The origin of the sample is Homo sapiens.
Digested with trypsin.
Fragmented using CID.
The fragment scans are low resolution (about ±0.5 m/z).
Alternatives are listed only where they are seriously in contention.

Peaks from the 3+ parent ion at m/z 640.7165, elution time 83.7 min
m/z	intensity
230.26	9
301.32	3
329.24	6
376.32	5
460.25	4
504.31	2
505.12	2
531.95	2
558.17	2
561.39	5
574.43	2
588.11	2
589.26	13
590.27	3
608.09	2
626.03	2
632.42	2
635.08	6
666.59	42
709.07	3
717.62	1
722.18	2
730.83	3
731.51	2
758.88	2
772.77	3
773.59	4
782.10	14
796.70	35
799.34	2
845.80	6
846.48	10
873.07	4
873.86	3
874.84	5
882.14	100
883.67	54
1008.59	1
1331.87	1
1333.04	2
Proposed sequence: no reliable match